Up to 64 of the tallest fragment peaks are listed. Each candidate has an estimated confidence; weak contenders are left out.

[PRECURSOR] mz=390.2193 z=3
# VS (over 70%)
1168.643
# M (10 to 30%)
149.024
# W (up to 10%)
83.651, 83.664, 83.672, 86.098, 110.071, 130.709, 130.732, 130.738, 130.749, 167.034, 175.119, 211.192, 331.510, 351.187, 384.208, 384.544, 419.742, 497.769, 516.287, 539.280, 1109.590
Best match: RRWGPNVQR (confidence 0.90)
PTMs: none; Chemical formula: C50H81N21O12; Error: -1.1 ppm; Bonds covered: 3 of 8; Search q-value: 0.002
Peak assignments:
ion	m/z
y(1)+	175.119
y(4)+	516.287
b(6)++	384.208
b(8)++	497.769
b(4)-NH3+	539.280
precursor-NH3+++	384.544
precursor+	1168.643

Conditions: The sample comes from Homo sapiens. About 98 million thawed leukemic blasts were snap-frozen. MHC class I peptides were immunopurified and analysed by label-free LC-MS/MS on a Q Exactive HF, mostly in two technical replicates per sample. The sample: material: xenograft tumor from NSG mouse; clinical group: acute myeloid leukemia; extract: MHC class I peptides. Digestion protocol: none (no protease). For these measurements the instrument was Q Exactive HF.